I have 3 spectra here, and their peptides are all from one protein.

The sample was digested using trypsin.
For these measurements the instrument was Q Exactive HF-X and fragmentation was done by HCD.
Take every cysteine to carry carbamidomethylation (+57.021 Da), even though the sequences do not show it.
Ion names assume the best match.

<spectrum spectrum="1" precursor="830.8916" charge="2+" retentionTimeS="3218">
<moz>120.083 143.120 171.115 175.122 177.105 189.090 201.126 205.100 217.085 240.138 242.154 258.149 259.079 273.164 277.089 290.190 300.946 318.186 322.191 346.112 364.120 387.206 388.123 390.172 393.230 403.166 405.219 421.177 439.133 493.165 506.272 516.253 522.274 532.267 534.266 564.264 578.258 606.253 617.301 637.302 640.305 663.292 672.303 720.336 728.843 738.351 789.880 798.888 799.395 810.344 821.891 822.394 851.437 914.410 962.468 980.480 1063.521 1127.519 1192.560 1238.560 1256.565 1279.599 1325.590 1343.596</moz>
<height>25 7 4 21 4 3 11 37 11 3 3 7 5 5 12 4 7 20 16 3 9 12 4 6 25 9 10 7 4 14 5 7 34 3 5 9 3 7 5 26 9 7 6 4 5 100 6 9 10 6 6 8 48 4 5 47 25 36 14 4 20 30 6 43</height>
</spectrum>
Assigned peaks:
175.122	y1
322.191	y2
393.230	y3
522.274	y4
637.302	y5
738.351	y6
851.437	y7
980.480	y8
1127.519	y9
564.264	y9²⁺
1256.565	y10
1343.596	y11
672.303	y11²⁺
728.843	y12²⁺
205.100	b2
318.186	b3
405.219	b4
534.266	b5
810.344	b7
720.336	y6-H2O
962.468	y8-H2O
1063.521	y9-CH4SO
532.267	y9-CH4SO²⁺
1192.560	y10-CH4SO
1238.560	y10-H2O
1279.599	y11-CH4SO
1325.590	y11-H2O
640.305	y11-CH4SO²⁺
387.206	b4-H2O
516.253	b5-H2O
617.301	b6-CH4SO
663.292	b6-H2O
177.105	a2
290.190	a3
506.272	a5
798.888	parent-CH4SO²⁺
821.891	parent-H2O²⁺
143.120	internal GI-CO
171.115	internal GI
189.090	internal SE-CO
201.126	internal IS
217.085	internal SE
240.138	internal GIS-H2O
258.149	internal GIS
259.079	internal EM[+15.9949]-H2O
277.089	internal EM[+15.9949]
346.112	internal SEM[+15.9949]-H2O
364.120	internal SEM[+15.9949]
390.172	internal M[+15.9949]EI
493.165	internal SEM[+15.9949]E
120.083	immonium F
799.395	parent-CH4SO²⁺ iso1
822.394	parent-H2O²⁺ iso1
Best match: FGISEM[+15.9949]EITDEAFR (99%)

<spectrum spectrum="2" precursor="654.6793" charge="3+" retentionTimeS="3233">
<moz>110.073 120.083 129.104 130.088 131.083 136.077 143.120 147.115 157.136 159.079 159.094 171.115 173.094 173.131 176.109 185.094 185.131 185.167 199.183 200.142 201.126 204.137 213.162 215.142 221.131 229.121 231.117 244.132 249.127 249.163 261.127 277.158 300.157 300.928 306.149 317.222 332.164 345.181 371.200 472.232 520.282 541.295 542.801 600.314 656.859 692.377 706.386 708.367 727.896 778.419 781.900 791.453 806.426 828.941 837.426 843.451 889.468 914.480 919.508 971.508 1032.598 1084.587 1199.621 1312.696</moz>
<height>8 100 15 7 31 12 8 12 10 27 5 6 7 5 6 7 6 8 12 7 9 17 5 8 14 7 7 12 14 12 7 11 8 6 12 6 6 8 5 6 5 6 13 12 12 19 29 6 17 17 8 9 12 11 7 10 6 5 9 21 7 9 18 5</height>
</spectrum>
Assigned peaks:
147.115	y1
204.137	y2
317.222	y3
706.386	y6
843.451	y7
914.480	y8
971.508	y9
1084.587	y10
542.801	y10²⁺
1199.621	y11
600.314	y11²⁺
1312.696	y12
656.859	y12²⁺
692.377	y13²⁺
727.896	y14²⁺
778.419	y15²⁺
828.941	y16²⁺
159.079	b2
306.149	b3
129.104	y1-H2O
130.088	y1-NH3
345.181	y6-NH3²⁺
131.083	a2
143.120	internal LG-CO
157.136	internal AI-CO
171.115	internal LG
173.094	internal TA
185.131	internal AI
201.126	internal ID-CO
221.131	internal FT-CO
229.121	internal ID
231.117	internal FT-H2O
244.132	internal TAA
249.127	internal FT
249.163	internal YL-CO
277.158	internal YL
300.157	internal AID
371.200	internal AAID
110.073	immonium H
120.083	immonium F
136.077	immonium Y
Best match: SAFTTAAIDLGAHPEYLGK (99%)

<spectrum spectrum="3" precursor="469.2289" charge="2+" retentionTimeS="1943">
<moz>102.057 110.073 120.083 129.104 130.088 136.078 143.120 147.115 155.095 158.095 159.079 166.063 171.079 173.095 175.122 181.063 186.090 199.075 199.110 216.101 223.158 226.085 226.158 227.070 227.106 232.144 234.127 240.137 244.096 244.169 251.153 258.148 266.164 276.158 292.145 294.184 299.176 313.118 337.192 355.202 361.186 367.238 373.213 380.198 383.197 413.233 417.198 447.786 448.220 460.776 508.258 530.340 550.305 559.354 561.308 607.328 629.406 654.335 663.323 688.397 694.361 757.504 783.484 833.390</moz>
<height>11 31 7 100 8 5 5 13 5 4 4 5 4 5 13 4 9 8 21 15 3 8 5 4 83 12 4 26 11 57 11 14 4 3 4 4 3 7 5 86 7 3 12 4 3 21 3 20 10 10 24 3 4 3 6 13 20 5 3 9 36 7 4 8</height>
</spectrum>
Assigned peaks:
175.122	y1
232.144	y2
361.186	y3
508.258	y4
607.328	y5
694.361	y6
244.096	b2
158.095	y1-NH3
226.085	b2-H2O
227.070	b2-NH3
313.118	b3-H2O
216.101	a2
102.057	immonium E
120.083	immonium F
Best match: NESVFEGR (99%)

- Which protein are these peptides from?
  Ornithine carbamoyltransferase (argF, A0AAW9K323, Carnobacterium maltaromaticum).

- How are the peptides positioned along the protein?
  NESVFEGR (2-9), SAFTTAAIDLGAHPEYLGK (63-81), FGISEMEITDEAFR (292-305).

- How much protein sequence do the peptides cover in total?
  12% of the sequence (41 out of 338 residues).